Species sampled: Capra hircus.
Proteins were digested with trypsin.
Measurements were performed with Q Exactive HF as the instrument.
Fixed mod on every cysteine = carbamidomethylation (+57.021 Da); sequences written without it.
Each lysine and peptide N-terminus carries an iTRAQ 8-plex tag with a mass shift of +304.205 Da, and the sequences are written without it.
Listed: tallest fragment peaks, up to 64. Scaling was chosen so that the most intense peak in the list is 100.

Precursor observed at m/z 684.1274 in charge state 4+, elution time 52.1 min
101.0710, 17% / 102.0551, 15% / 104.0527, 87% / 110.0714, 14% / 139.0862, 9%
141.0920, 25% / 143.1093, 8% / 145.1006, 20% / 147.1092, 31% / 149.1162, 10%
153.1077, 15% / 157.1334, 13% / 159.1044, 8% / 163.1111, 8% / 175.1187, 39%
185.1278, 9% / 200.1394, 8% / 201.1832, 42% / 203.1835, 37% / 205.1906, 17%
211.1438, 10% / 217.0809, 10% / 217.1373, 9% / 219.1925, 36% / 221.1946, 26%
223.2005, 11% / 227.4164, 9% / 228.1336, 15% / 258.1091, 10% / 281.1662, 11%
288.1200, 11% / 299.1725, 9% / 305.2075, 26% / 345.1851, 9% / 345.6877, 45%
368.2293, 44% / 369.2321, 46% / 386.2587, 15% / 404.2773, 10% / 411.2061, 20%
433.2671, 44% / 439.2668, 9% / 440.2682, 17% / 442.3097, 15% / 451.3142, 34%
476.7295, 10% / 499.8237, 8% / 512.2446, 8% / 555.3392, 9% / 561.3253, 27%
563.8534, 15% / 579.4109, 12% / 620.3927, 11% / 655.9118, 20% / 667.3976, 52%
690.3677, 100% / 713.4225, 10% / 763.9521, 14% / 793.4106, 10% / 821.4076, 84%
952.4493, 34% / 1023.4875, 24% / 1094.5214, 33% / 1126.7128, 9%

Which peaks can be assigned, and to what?
451.3142 is y1 +K; 442.3097 is y2^2 +K; 499.8237 is y3^2 +D; 563.8534 is y4^2 +Q; 620.3927 is y5^2 +I; 655.9118 is y6^2 +A; 713.4225 is y7^2 +D; 763.9521 is y8^2 +T; 433.2671 is b1 +Q; 561.3253 is b2 +Q; 690.3677 is b3 +E; 821.4076 is b4 +M; 952.4493 is b5 +M; 1023.4875 is b6 +A; 1094.5214 is b7 +A; 555.3392 is y4-17^2; 793.4106 is a4; 157.1334 is int AL-28; 185.1278 is int AL; 217.0809 is int TD; 258.1091 is int QE; 101.0710 is immonium Q; 102.0551 is immonium E; 104.0527 is immonium M

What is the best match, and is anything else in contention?
QQEMMAALTDAIQDKK
Chance of being right: 0.99
Could also be: none close

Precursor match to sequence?
A theoretical m/z of 684.1315 puts the error at -6.0 ppm.